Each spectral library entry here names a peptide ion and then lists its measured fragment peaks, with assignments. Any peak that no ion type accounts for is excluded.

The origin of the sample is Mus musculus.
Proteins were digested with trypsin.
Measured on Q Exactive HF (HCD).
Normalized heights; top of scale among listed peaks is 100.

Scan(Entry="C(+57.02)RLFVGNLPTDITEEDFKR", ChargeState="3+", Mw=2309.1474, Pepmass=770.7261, data=[(120.081, 21, "imm F"), (175.119, 32, "y1+"), (296.124, 12, "internal-PTD-H2O"), (314.134, 38, "internal-PTD"), (424.213, 13, "b7++"), (450.283, 15, "y3+"), (462.726, 7, "y7++"), (480.757, 12, "b8++"), (565.312, 9, "y4+"), (675.829, 34, "y11++"), (694.351, 22, "y5+"), (733.382, 22, "b6+"), (823.395, 26, "y6+"), (847.424, 100, "b7+"), (924.442, 72, "y7+"), (932.512, 50, "a8+"), (960.509, 88, "b8+"), (1037.519, 20, "y8+"), (1152.549, 19, "y9+"), (1253.603, 23, "y10+"), (1273.643, 14, "b11+"), (1332.634, 8, "y11-H2O+"), (1350.656, 51, "y11+")])
Probability: 99%